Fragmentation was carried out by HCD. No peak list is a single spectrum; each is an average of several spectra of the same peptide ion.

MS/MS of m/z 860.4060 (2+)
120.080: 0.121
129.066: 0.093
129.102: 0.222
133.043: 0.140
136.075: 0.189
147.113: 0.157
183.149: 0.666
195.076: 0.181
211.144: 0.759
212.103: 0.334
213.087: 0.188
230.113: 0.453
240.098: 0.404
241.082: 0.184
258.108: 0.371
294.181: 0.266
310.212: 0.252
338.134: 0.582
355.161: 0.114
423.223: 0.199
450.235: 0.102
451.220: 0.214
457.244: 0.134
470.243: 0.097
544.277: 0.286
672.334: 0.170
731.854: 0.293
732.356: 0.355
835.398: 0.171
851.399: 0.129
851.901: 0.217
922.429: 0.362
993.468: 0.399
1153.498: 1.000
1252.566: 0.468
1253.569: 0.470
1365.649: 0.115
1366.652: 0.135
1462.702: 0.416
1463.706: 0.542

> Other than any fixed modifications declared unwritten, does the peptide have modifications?
Yes, modified as follows: carbamidomethylation on C6.

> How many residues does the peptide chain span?
Residues: 14.

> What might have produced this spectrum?
QEPLVC[Carbamidomethyl]ASYQSYFK
Match probability: 0.99

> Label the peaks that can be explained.
y9 = 1153.498, int(PL) = 211.144, int(PL-CO) = 183.149, b3-NH3 = 338.134, y12 M+1 = 1463.706, y10 M+1 = 1253.569, y10 = 1252.566, a2 = 230.113, y12 = 1462.702, b2-H2O = 240.098, y8 = 993.468, b2 = 258.108, y7 = 922.429, y12++ M+1 = 732.356, y12++ = 731.854, y4 = 544.277, y2 = 294.181, int(PLV) = 310.212, y1-H2O = 129.102, precursor-H2O++ M+1 = 851.901, b4-NH3 = 451.220, imm Y = 136.075, b2-NH3 = 241.082, y6 = 835.398, y5 = 672.334, y1 = 147.113, imm C(cam) = 133.043, y11 M+1 = 1366.652, y3 = 457.244, precursor-H2O++ = 851.399, imm F = 120.080, y11 = 1365.649, b3 = 355.161, b4-H2O = 450.235, int(PLVC[Carbamidomethyl]) = 470.243

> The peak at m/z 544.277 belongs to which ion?
At m/z 544.277: y4, corresponding to the last 4 residues (SYFK), charge 1+.

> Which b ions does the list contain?
b2 and b3.